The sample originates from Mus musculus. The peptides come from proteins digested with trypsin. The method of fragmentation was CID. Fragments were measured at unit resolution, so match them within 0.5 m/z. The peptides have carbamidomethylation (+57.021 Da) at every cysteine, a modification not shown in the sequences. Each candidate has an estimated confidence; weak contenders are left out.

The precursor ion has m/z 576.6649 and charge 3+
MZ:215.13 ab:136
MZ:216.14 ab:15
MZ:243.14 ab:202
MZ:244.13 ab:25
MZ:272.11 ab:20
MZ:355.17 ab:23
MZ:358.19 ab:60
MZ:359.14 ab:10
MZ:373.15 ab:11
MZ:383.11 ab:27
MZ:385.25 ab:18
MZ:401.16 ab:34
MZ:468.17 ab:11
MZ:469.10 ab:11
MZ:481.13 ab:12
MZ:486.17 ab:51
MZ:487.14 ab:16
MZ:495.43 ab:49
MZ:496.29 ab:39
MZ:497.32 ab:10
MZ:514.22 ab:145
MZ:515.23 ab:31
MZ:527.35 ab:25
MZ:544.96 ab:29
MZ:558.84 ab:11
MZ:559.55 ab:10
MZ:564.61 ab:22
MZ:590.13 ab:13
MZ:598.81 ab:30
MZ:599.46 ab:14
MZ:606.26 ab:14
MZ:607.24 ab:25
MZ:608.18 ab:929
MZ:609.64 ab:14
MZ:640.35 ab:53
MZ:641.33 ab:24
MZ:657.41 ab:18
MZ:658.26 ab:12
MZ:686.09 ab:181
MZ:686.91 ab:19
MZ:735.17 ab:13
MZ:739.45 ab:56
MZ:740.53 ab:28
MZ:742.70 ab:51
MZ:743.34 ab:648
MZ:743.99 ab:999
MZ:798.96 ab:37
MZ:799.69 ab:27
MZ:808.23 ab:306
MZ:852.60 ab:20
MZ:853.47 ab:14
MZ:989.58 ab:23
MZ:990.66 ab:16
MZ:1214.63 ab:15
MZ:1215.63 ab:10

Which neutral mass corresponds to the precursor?
In daltons, 1726.973, from (m/z − 1.00728) × 3.

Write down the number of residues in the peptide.
The peptide has 16 residues.

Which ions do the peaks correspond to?
215.13	a2
243.14	b2
358.19	b3
359.14	b3 isotope
514.22	b5
515.23	b5 isotope
527.35	y5
544.96	b10++
608.18	y11++
640.35	y6
641.33	y6 isotope
686.09	y13++
743.34	y14++
798.96	y15-H2O++
808.23	y15++
852.60	y8
853.47	y8 isotope

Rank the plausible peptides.
IEDGVPQHLVLFLGGK[+6.0201] (near certain)

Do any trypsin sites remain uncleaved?
Zero missed sites.

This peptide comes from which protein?
Collagen alpha-3(VI) chain (Col6a3, E9PWQ3), residues 1533 to 1548.

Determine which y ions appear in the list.
y5, y6, y8, y11, y13, y14 and y15.